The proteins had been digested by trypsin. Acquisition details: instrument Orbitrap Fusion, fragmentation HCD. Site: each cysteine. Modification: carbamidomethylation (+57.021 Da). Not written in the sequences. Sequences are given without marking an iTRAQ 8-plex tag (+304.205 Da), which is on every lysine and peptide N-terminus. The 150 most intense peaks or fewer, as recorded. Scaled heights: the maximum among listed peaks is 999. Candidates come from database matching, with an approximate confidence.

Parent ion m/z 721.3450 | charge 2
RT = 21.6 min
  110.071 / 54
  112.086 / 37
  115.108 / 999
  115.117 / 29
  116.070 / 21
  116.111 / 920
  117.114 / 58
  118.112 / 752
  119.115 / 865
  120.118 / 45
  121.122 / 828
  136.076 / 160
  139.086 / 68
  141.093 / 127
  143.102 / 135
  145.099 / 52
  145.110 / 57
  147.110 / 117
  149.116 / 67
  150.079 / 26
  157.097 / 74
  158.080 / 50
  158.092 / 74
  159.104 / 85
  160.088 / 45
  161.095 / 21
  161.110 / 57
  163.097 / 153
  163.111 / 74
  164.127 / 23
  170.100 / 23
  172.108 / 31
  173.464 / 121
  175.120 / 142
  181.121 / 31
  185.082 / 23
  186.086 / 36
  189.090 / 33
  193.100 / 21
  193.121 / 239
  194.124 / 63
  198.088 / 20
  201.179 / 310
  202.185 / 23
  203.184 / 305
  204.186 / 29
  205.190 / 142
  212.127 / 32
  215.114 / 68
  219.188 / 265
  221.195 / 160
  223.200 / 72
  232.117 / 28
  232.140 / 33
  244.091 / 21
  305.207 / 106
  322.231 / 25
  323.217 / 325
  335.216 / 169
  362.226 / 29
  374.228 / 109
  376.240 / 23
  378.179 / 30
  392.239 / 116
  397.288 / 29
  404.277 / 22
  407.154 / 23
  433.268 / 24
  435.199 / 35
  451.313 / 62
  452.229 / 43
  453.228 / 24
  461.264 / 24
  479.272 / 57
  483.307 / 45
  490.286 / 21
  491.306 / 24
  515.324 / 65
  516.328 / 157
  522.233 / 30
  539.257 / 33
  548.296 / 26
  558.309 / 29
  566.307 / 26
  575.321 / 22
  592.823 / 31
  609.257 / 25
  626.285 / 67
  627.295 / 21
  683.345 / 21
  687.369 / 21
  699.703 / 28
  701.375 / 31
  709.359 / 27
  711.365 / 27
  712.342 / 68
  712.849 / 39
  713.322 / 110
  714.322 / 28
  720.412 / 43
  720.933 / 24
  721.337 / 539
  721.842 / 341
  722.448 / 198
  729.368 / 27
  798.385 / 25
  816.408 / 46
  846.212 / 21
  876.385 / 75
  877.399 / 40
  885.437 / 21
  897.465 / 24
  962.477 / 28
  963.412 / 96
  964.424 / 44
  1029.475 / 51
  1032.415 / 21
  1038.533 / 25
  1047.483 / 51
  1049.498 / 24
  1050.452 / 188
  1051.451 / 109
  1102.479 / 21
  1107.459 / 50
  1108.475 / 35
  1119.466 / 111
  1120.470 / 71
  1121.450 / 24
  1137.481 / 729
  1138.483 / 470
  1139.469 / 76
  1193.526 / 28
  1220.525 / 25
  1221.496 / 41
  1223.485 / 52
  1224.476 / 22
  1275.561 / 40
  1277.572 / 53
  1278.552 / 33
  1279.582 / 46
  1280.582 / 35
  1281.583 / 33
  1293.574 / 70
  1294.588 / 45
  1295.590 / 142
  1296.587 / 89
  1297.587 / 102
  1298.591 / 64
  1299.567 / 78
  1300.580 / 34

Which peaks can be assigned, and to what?
175.120	y1
232.140	y2
452.229	y4
539.257	y5
626.285	y6
713.322	y7
876.385	y8
963.412	y9
1050.452	y10
392.239	b1
479.272	b2
566.307	b3
729.368	b4
816.408	b5
1047.483	b8
158.092	y1-NH3
215.114	y2-NH3
378.179	y3-NH3
435.199	y4-NH3
522.233	y5-NH3
609.257	y6-NH3
461.264	b2-H2O
548.296	b3-H2O
711.365	b4-H2O
798.385	b5-H2O
885.437	b6-H2O
1029.475	b8-H2O
701.375	a4
712.342	precursor-H2O(2+)
112.086	immonium R-NH3
136.076	immonium Y
115.108	reporter
115.117	reporter
116.111	reporter
117.114	reporter
118.112	reporter
119.115	reporter
120.118	reporter
121.122	reporter
453.228	y4+i
627.295	y6+i
712.849	precursor-H2O(2+)+i
714.322	y7+i
964.424	y9+i
1051.451	y10+i

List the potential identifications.
SSSYSSSGYGR
How sure: 99%
Could also be: -

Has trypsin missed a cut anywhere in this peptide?
The peptide contains none.

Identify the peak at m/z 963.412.
The peak at m/z 963.412 comes from y9, that is, the last 9 residues (SYSSSGYGR), charge 1+.

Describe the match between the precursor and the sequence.
The error is -2.3 ppm, given a calculated m/z of 721.3467.

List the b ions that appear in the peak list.
b1, b2, b3, b4, b5 and b8.